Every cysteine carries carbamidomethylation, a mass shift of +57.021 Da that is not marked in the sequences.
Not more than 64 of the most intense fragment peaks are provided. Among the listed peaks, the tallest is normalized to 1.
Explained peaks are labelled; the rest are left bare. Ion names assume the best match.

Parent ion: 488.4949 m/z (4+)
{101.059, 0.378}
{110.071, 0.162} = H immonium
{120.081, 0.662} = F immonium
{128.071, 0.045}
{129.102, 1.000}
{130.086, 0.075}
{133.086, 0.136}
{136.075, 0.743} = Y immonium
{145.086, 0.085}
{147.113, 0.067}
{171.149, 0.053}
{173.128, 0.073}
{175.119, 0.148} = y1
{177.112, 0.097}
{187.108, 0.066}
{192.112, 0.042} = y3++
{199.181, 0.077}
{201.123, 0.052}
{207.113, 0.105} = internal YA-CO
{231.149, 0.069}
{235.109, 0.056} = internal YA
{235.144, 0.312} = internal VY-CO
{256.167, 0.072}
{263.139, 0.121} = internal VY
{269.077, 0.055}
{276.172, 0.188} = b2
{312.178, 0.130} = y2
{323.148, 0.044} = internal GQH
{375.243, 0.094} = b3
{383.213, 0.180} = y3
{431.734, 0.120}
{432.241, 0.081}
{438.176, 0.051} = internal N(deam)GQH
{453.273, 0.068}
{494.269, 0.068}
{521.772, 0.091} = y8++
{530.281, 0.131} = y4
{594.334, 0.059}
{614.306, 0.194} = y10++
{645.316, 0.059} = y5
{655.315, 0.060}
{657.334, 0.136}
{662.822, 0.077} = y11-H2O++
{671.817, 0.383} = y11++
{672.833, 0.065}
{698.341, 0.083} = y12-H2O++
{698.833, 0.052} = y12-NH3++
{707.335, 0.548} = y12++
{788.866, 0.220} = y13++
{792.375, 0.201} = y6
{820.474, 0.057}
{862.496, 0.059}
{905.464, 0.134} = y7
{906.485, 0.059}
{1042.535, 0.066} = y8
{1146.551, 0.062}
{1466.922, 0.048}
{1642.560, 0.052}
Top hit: FKVYAN(deam)GQHLFDFAHR
ID confidence: high
Competing matches: none
Molecular formula: C92H127N25O23
Mass error: -1.6 ppm
From protein: Galectin-4 (LGALS4, P56470)
Residues: 285-300
Stretches of unproven order: F1-K2, G7-Q8

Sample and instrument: The biological source of the sample is Homo sapiens. Cleaved with trypsin. MS/MS fragmentation: HCD.